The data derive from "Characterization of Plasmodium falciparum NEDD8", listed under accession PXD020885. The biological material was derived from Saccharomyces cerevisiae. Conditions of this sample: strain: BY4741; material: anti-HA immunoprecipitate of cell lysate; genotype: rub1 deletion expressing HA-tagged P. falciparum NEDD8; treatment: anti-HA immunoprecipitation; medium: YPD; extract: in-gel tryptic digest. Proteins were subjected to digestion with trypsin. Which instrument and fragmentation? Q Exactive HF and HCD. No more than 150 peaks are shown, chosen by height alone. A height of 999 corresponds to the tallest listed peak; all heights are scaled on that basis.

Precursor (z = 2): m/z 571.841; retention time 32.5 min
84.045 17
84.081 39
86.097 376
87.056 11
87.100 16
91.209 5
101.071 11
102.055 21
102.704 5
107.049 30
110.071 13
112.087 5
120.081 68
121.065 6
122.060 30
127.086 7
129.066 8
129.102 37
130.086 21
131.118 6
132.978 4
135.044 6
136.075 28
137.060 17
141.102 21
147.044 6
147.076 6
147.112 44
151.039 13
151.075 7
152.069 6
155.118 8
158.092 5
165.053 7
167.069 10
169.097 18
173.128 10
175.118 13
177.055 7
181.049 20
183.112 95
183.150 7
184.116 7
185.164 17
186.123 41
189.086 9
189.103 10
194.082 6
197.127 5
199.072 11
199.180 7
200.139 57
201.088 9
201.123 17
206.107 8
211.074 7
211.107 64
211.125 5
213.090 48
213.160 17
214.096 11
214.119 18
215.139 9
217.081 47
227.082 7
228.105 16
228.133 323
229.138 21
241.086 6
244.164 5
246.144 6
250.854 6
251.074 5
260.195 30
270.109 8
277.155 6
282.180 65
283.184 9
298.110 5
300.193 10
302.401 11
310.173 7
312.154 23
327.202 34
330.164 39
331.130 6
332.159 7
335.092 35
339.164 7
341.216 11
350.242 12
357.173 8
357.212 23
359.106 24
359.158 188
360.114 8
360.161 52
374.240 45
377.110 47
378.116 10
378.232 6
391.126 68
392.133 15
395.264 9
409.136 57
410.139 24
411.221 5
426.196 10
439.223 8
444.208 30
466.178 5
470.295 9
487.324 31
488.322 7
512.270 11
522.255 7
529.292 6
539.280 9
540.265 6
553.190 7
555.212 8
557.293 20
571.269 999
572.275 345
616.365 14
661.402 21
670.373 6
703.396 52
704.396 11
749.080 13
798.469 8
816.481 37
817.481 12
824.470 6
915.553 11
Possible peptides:
- LNVLSELNLK, 0.99
Formula: C51H91N13O16
Theoretical neutral mass: 1141.6707 Da
Matched intensity: 41%
Protein: Cysteine proteinase 1, mitochondrial (LAP3, Q01532)
Protein's organism: Saccharomyces cerevisiae
Neutral mass: 1141.667 Da
Identified fragments:
Imm-E-H2O: 84.045
Imm-K-NH3: 84.081
Imm-L/I: 86.097
Imm-N: 87.056
Imm-L/I M+1: 87.100
Imm-E: 102.055
y(1)-H2O: 129.102
y(1)-NH3: 130.086
y(1): 147.112
int(LS-CO): 173.128
int(LS-H2O): 183.112
int(LS-H2O) M+1: 184.116
int(VL-CO): 185.164
int(NV-CO): 186.123
int(SE-CO): 189.086
int(SE-H2O): 199.072
a(2): 200.139
int(LS): 201.123
b(2)-NH3: 211.107
int(VL): 213.160
int(NV): 214.119
int(SE): 217.081
b(2): 228.133
b(2) M+1: 229.138
y(2): 260.195
int(VLS-H2O): 282.180
int(VLS-H2O) M+1: 283.184
int(VLS): 300.193
b(3)-NH3: 310.173
int(LSE-H2O): 312.154
b(3): 327.202
int(LSE): 330.164
int(LNL): 341.216
y(3)-NH3: 357.212
y(3): 374.240
int(SELN): 444.208
y(4)-NH3: 470.295
y(4): 487.324
y(5): 616.365
y(6): 703.396
y(6) M+1: 704.396
y(7)-H2O: 798.469
y(7): 816.481
y(7) M+1: 817.481
y(8): 915.553